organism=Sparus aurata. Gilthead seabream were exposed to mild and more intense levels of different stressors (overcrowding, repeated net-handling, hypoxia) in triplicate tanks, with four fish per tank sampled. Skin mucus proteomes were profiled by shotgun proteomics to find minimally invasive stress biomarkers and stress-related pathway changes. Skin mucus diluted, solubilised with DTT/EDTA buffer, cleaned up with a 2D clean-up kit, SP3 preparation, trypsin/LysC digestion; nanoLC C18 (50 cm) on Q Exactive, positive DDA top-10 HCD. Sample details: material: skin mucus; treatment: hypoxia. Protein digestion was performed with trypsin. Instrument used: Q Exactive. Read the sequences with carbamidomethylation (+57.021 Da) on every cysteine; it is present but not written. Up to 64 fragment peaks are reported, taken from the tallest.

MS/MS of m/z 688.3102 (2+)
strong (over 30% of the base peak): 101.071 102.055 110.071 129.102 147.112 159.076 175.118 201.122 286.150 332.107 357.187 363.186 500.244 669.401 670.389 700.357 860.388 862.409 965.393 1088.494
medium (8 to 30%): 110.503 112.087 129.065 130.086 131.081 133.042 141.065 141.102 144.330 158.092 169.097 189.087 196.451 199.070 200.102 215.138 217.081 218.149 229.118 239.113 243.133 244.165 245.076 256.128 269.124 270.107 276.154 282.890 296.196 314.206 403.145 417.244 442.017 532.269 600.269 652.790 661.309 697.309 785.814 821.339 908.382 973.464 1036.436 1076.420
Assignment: ASEDLCSLHSEK - very high, 99%
Calculated monoisotopic mass: 1374.6085 Da; Precursor error: -2.0 ppm; Share of listed intensity explained: 42%; Bonds covered: 10 of 11; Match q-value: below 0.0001; Measured neutral mass: 1374.606 Da; Stretches of unproven order: S7-L8
Explained peaks: 147.112 (y1), 276.154 (y2), 363.186 (y3), 500.244 (y4), 700.357 (y6), 860.388 (y7), 973.464 (y8), 1088.494 (y9), 652.790 (y11^2), 159.076 (b2), 403.145 (b4), 129.102 (y1-H2O), 130.086 (y1-NH3), 600.269 (y10-H2O^2), 141.065 (b2-H2O), 270.107 (b3-H2O), 131.081 (a2), 332.107 (int(SED)), 102.055 (imm E), 110.071 (imm H), 133.042 (imm C(cam))